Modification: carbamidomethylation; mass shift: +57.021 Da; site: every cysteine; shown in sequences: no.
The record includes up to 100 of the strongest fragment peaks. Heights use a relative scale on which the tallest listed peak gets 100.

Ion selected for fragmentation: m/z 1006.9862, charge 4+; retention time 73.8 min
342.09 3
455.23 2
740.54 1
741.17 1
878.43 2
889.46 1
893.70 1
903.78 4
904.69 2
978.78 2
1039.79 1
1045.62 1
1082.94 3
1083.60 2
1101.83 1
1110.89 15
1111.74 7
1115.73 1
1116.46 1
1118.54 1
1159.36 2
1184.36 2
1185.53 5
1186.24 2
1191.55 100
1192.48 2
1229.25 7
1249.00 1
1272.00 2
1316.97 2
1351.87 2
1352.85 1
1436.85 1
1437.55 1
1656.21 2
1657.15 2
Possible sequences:
1. DPELPEVIQMLQHQFPSVQSNAAAYLQHLCFGDNK, probability 0.90
Mods: only the fixed ones
Chemical formula: C178H270N48O55S2
Calculated monoisotopic mass: 4023.9248 Da
Intensity explained: 15%
Cleavages seen: 4 of 34
Precursor neutral mass: 4023.916 Da
Residues whose order the peaks leave open: D1-E3, P5-V7, I8-F15, P16-K35
Annotation: 342.09 -> b3, 455.23 -> b4, 903.78 -> b15 2+, 1082.94 -> y28 3+, 1110.89 -> y20 2+

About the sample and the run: The biological material was derived from Rattus norvegicus. Affinity purification from solubilized rat brain membranes; SDS-PAGE, silver stain, lanes cut in two, in-gel trypsin digestion; nano-LC C18 reversed phase, Orbitrap Elite, positive ESI, CID top-10 data-dependent acquisition. Sample details: material: brain membranes; extract: affinity purified protein complexes, in-gel tryptic digest. The proteins underwent trypsin digestion. Instrument = LTQ Orbitrap Elite. Fragment tolerance: 0.5 m/z.